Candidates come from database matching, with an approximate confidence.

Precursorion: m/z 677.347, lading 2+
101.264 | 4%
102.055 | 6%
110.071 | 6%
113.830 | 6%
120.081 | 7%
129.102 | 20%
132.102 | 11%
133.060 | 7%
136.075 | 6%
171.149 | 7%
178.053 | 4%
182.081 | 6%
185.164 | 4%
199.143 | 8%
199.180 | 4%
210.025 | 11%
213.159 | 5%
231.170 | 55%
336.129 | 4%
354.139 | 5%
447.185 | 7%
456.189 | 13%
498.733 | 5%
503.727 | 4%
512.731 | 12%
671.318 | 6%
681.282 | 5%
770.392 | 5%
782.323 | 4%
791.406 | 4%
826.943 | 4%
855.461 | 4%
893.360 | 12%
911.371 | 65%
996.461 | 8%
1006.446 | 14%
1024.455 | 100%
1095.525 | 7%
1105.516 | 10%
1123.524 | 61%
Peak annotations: 102.055 is a1, 110.071 is imm(H), 132.102 is y1, 171.149 is int VV-CO, 199.143 is int VV, 213.159 is y2-H2O, 231.170 is y2, 336.129 is b3-H2O, 354.139 is b3, 447.185 is b8-H2O++, 456.189 is b8++, 503.727 is b9-H2O++, 512.731 is b9++, 671.318 is int PETTEL, 681.282 is b6, 782.323 is b7, 893.360 is b8-H2O, 911.371 is b8, 996.461 is a9, 1006.446 is b9-H2O, 1024.455 is b9, 1095.525 is a10, 1105.516 is b10-H2O, 1123.524 is b10
Top candidate: ESHPETTELVVL [almost certain]
Mods: none | Elemental formula: C59H96N14O22 | Share of listed intensity explained: 81% | Backbone bonds with an ion: 7 of 11 | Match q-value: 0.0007 | Protein match: Guanine nucleotide-binding protein-like 1 (GNL1, P36915) | Protein positions: 531-542 | Species: Homo sapiens | Neutral mass: 1352.679 Da | Order not shown by the fragments: E1-H3, P4-T6

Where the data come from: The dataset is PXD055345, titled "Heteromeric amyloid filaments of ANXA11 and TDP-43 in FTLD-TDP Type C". The sample derives from Homo sapiens. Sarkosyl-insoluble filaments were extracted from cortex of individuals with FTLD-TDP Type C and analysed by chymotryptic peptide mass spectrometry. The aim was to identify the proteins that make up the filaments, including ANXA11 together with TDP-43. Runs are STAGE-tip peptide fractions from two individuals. The sample: material: prefrontal cortex, sarkosyl-insoluble filament extract; clinical group: FTLD-TDP type C; extract: sarkosyl-insoluble, chymotrypsin digest; fraction: 1. Proteins were proteolysed with chymotrypsin. Instrument used: Q Exactive Plus. Fragmentation used: HCD.